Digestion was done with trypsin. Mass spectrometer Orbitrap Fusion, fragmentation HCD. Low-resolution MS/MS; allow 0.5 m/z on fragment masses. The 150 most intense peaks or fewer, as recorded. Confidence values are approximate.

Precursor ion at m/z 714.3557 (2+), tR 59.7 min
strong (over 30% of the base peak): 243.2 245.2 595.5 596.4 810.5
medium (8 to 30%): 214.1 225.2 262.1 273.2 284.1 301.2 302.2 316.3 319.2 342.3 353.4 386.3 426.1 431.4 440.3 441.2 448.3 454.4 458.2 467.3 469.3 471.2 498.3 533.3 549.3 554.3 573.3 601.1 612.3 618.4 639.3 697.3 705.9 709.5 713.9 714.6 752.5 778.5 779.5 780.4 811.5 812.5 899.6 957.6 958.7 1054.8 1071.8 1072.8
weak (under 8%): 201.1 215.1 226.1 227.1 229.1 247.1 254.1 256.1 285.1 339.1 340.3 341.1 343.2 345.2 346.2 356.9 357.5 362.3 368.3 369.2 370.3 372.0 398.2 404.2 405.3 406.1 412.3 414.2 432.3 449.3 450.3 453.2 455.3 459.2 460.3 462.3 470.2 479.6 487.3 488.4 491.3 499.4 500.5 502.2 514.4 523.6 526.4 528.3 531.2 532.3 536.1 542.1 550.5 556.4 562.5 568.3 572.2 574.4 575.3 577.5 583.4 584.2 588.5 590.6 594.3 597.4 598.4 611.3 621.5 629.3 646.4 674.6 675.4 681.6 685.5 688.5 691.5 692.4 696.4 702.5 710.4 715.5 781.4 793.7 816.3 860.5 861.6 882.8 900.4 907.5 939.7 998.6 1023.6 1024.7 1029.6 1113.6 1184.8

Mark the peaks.
225.2 is y2-H2O; 243.2 is y2; 342.3 is y3; 454.4 is b4-NH3; 498.3 is y5; 577.5 is y6-H2O; 595.5 is y6; 596.4 is y6 iso1; 618.4 is b5; 702.5 is b6-NH3; 709.5 is y7; 710.4 is y7 iso1; 810.5 is y8; 811.5 is y8 iso1; 957.6 is y9; 958.7 is y9 iso1; 1071.8 is y10; 1072.8 is y10 iso1

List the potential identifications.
{"GIWNFTNPGVVSH": "99%"}